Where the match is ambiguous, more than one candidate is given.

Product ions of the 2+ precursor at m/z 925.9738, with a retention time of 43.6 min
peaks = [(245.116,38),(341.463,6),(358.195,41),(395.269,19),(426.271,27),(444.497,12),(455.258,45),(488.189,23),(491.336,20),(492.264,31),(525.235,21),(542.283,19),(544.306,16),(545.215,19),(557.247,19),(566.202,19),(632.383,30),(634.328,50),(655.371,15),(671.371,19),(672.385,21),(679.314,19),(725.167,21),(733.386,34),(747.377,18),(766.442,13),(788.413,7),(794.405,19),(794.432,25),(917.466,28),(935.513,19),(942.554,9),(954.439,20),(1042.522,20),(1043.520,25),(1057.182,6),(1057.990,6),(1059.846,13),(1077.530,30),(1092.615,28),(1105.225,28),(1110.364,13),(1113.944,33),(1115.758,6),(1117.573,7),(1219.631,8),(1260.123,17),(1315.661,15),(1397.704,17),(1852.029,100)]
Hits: {"MKLPDLDHGEFIPLPE": "60%"}
Explained peaks:
y2 245.116
y3 358.195
y4 455.258
b13++ 747.377
p-NH3++ 917.466

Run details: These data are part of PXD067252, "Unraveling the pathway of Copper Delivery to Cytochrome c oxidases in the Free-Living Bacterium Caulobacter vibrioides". Species of origin: Caulobacter vibrioides NA1000. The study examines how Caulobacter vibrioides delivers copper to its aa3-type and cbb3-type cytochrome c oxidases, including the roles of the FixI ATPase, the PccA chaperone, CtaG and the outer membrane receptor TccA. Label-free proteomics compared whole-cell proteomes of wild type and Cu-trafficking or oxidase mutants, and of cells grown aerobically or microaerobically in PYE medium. Protein cleavage by trypsin. Instrument | timsTOF Pro.